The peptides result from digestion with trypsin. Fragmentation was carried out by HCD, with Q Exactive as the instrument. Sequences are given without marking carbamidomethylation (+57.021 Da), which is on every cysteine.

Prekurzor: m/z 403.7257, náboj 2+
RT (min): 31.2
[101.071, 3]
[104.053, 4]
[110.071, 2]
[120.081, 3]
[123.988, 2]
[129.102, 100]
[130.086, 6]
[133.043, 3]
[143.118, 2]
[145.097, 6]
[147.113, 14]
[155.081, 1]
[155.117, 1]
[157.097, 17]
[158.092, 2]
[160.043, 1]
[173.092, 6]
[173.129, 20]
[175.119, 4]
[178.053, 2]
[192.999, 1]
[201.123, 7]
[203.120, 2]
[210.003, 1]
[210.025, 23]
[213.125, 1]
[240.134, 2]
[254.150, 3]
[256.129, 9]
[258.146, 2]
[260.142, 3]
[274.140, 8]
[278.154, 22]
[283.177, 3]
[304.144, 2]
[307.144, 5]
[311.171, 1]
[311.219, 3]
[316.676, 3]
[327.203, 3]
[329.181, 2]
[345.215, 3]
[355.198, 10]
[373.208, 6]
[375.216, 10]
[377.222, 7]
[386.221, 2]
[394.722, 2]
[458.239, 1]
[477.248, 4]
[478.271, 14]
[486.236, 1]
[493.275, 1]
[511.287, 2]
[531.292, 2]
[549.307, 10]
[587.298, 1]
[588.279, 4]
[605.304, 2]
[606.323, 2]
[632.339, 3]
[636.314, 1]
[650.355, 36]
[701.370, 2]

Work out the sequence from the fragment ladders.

In neutral form, the 2+ precursor at m/z 403.7257 has a mass of 805.437 Da.

The y-ion series, read from the C-terminus, with a start of 19.018 (water plus a proton):
y1 147.113: +128.095 = K
y2 278.154: +131.041 = M
y3 377.222: +99.068 = V
y4 478.271: +101.049 = T
y5 549.307: +71.036 = A
y6 650.355: +101.048 = T
From the last y ion up to MH+: 156.09 = a gap consistent with R, or G + V

The b ions, taken from the N-terminus, build up from a proton (1.007):
b? 157.097: +156.090 = a gap consistent with R, or G + V
b? 258.146: +101.049 = T
b? 329.181: +71.035 = A

Result: <gap 156.090>TATVMK, incomplete where a mass is shown.

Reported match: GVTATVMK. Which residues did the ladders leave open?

Gap 156.090 -> GV (156.090)
Calculated mass 805.437 Da; observed 805.437 Da.

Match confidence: 0.99
Ion assignments: 104.05 (immonium M), 129.10 (a(2)), 130.09 (y(1)-NH3), 145.10 (internal TA-CO), 147.11 (y(1)), 155.08 (internal TA-H2O), 157.10 (b(2)), 173.09 (internal TA), 173.13 (internal VT-CO), 201.12 (internal VT), 240.13 (b(3)-H2O), 256.13 (internal TAT-H2O), 258.15 (b(3)), 260.14 (y(2)-H2O), 274.14 (internal TAT), 278.15 (y(2)), 311.17 (b(4)-H2O), 316.68 (y(6)-H2O 2+), 329.18 (b(4)), 373.21 (internal VTAT), 375.22 (y(7) 2+), 377.22 (y(3)), 394.72 (precursor-H2O 2+), 478.27 (y(4)), 511.29 (b(6)-H2O), 531.29 (y(5)-H2O), 549.31 (y(5)), 632.34 (y(6)-H2O), 650.36 (y(6))